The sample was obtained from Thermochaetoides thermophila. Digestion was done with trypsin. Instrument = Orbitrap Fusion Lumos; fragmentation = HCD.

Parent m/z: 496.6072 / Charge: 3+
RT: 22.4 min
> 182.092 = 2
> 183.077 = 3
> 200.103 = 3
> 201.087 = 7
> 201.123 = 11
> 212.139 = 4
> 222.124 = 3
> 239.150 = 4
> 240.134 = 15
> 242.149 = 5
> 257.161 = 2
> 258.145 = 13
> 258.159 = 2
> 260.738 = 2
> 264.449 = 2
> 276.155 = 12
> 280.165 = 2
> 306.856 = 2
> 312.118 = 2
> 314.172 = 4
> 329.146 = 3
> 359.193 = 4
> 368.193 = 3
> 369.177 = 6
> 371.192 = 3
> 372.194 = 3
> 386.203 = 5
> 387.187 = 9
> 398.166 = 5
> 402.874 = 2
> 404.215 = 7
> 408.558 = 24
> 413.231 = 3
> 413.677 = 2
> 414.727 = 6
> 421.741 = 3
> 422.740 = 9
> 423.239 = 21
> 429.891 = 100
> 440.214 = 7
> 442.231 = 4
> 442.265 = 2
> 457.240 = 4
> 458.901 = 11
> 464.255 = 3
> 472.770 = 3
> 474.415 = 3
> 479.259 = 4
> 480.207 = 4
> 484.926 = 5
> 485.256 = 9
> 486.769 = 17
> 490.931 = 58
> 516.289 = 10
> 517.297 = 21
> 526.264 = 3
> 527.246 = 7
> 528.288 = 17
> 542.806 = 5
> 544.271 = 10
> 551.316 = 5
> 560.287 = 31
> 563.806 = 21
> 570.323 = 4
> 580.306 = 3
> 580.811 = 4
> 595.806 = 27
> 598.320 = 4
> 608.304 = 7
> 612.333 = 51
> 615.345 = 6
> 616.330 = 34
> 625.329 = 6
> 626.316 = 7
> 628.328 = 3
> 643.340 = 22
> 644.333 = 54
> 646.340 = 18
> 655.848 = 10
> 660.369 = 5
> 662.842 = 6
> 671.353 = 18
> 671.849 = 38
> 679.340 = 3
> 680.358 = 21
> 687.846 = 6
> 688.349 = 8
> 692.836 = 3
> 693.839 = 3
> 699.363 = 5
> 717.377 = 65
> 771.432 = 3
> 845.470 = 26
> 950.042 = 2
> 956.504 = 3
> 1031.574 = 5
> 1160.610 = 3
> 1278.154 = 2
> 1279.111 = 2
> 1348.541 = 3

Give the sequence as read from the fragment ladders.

The precursor appears at m/z 496.6072 with charge 3+; its neutral mass is 1486.800 Da.

y series, read from the C-terminus, beginning at water plus a proton (19.018):
y2 276.155: +257.137 = a gap that could be E + K, or R + T
y3 404.215: +128.060 = Q
y4 517.297: +113.082 = L/I
y5 646.340: +129.043 = E
y6 717.377: +71.037 = A
y7 845.470: +128.093 = K
y9 1031.574: +186.104 = a gap that could be S + V
y10 1160.610: +129.036 = E
MH+ - last y ion: 327.20 = a gap, not read here

With a proton (1.007) as the starting point, the b ladder from the N-terminus reads:
b2 257.161: +256.154 = a gap that could be K + Q
b4 457.240: +200.079 = a gap that could be A + E
b5 544.271: +87.031 = S
b6 643.340: +99.069 = V
b7 771.432: +128.092 = K

b 257.161 plus y 1160.610 differs from the neutral mass plus two protons by 71.04 = A

These steps get as far as [256.154]AESVKAELQ[257.137], leaving the gaps open. I and L are not distinguished.

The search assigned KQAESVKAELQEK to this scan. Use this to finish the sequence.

256.154 Da is KQ, whose residues add up to 256.154.
257.137 Da is EK, whose residues add up to 257.138.
Total: 1486.799 Da calculated, 1486.800 Da from the precursor.

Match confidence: secure
Explained peaks: 717.377 is y6 | 490.931 is prec-NH3+++ | 671.849 is y12-NH3++ | 616.330 is y11++ | 845.470 is y7 | 643.340 is b6 | 680.358 is y12++ | 423.239 is y7++ | 517.297 is y4 | 646.340 is y5 | 671.353 is b12++ | 240.134 is b2-NH3 | 258.145 is y2-H2O | 276.155 is y2 | 516.289 is y9++ | 544.271 is b5 | 387.187 is y3-NH3 | 527.246 is b5-NH3 | 201.087 is int. AE | 440.214 is b4-NH3 | 626.316 is b6-NH3 | 404.215 is y3 | 662.842 is b12-NH3++ | 414.727 is y7-NH3++ | 625.329 is b6-H2O | 615.345 is a6 | 1031.574 is y9 | 242.149 is int. LQ | 699.363 is y6-H2O | 386.203 is y3-H2O | 542.806 is b10++ | 239.150 is b2-H2O | 598.320 is b11-NH3++ | 457.240 is b4 | 442.231 is int. AELQ | 359.193 is y6++ | 580.811 is y10++ | 314.172 is int. AEL | 771.432 is b7 | 413.231 is b8-NH3++ | 200.103 is int. QA | 628.328 is y5-H2O | 526.264 is b5-H2O | 371.192 is int. ELQ | 1160.610 is y10 | 472.770 is y8++ | 329.146 is int. QAE | 183.077 is int. AE-H2O | 421.741 is b8++ | 464.255 is y8-NH3++ | 442.265 is int. KAEL | 257.161 is b2